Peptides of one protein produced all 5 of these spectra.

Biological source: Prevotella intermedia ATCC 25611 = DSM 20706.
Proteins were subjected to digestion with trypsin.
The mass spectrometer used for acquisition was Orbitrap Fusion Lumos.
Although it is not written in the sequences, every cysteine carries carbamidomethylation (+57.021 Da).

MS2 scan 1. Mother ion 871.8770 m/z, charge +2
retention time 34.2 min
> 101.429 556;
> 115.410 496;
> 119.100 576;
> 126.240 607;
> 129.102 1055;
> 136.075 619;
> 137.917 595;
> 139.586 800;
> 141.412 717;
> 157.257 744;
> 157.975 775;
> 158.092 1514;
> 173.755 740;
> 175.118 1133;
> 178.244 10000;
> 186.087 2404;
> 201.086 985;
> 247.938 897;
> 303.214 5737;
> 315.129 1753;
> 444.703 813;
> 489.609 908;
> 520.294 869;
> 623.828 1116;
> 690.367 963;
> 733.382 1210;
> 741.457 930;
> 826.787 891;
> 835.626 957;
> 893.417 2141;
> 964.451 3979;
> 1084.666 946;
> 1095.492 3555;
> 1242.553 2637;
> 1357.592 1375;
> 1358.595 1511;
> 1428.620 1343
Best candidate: NAEADFMACVDTDKR
Estimated confidence: 99%
Annotated peaks:
175.118: y1
303.214: y2
733.382: y6
893.417: y7
964.451: y8
1095.492: y9
1242.553: y10
1357.592: y11
1428.620: y12
186.087: b2
315.129: b3
158.092: a2
201.086: int. AE
1358.595: y11 isotope

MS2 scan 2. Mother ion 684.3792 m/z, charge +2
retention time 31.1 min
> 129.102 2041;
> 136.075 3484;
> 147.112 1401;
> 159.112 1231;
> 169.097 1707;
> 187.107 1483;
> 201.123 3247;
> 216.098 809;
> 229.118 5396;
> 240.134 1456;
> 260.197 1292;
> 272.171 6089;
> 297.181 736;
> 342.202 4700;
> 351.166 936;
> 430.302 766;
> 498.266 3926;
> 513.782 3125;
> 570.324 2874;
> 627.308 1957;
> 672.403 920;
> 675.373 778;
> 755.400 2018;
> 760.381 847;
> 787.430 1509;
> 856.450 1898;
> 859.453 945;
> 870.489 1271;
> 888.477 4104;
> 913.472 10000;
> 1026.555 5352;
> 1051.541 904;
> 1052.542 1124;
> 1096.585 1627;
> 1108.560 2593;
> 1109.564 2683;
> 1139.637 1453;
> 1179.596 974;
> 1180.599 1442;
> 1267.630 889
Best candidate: DIILGTKEPEPR
Estimated confidence: 99%
Annotated peaks:
272.171: y2
498.266: y4
627.308: y5
755.400: y6
856.450: y7
913.472: y8
1026.555: y9
513.782: y9(2+)
1139.637: y10
570.324: y10(2+)
229.118: b2
342.202: b3
870.489: b8
1096.585: b10
201.123: a2
675.373: p-H2O(2+)

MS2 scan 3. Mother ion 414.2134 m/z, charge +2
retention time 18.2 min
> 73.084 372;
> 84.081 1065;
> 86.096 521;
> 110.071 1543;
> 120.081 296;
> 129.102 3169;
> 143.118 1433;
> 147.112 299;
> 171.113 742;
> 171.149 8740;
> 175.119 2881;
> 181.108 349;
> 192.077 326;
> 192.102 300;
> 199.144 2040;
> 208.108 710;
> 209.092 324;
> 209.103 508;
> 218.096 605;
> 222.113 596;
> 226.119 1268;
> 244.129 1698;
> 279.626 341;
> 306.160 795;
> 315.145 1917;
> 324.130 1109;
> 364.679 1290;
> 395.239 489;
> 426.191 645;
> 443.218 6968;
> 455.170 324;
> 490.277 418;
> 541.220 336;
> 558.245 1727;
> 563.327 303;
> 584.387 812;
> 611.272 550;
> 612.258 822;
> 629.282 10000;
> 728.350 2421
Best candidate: VVADHMR
Estimated confidence: 99%
Annotated peaks:
175.119: y1
306.160: y2
443.218: y3
558.245: y4
279.626: y4(2+)
629.282: y5
315.145: y5(2+)
728.350: y6
364.679: y6(2+)
199.144: b2
426.191: y3-NH3
541.220: y4-NH3
611.272: y5-H2O
612.258: y5-NH3
171.149: a2
143.118: int. VA-CO
171.113: int. VA
324.130: int. ADH
455.170: int. ADHM
110.071: imm. H

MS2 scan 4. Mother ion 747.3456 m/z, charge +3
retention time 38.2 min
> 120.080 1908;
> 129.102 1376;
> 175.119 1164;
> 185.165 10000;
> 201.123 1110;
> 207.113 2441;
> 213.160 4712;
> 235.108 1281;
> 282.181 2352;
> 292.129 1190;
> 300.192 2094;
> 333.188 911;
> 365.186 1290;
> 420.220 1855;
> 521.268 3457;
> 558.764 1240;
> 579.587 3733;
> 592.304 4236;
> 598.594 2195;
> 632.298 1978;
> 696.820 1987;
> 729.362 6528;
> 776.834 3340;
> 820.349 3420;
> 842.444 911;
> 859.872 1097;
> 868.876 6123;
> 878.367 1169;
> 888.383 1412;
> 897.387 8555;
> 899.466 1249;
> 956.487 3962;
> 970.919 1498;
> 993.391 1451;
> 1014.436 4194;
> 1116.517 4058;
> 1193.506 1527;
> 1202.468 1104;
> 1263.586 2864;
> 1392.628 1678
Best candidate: VISFGPSCEFCGGIHATSTGR
Estimated confidence: 99%
Annotated peaks:
175.119: y1
333.188: y3
420.220: y4
521.268: y5
592.304: y6
729.362: y7
365.186: y7(2+)
842.444: y8
899.466: y9
956.487: y10
1116.517: y11
558.764: y11(2+)
1263.586: y12
632.298: y12(2+)
1392.628: y13
696.820: y13(2+)
776.834: y14(2+)
820.349: y15(2+)
868.876: y16(2+)
897.387: y17(2+)
970.919: y18(2+)
1014.436: y19(2+)
213.160: b2
300.192: b3
859.872: y16-H2O(2+)
888.383: y17-H2O(2+)
282.181: b3-H2O
185.165: a2
201.123: int. IS
207.113: int. SF-CO
235.108: int. SF
292.129: int. SFG
120.080: imm. F

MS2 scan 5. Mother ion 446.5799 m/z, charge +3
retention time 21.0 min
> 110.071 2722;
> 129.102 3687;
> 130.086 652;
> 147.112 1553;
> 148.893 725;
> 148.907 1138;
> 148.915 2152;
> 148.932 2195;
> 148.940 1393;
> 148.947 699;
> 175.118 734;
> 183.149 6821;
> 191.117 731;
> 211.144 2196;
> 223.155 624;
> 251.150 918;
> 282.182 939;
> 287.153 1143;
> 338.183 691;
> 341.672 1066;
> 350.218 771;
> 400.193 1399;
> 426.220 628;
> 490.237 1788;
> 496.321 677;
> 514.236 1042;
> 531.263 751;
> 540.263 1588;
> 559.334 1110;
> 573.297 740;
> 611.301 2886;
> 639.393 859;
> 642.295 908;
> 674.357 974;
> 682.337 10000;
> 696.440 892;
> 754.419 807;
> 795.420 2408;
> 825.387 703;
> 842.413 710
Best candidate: RENNQSIHIVK
Estimated confidence: 99%
Annotated peaks:
147.112: y1
496.321: y4
696.440: y6
400.193: b3
514.236: b4
642.295: b5
842.413: b7
490.237: b8(2+)
129.102: y1-H2O
130.086: y1-NH3
825.387: b7-NH3
338.183: int. SIH
350.218: int. HIV
110.071: imm. H

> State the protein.
Alanine--tRNA ligase (alaS, A0AAD1BIR5).

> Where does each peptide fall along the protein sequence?
DIILGTKEPEPR (63-74), VVADHMR (314-320), RENNQSIHIVK (555-565), NAEADFMACVDTDKR (570-584), VISFGPSCEFCGGIHATSTGR (683-703).

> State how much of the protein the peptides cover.
Covered residues: 66/901 (7%).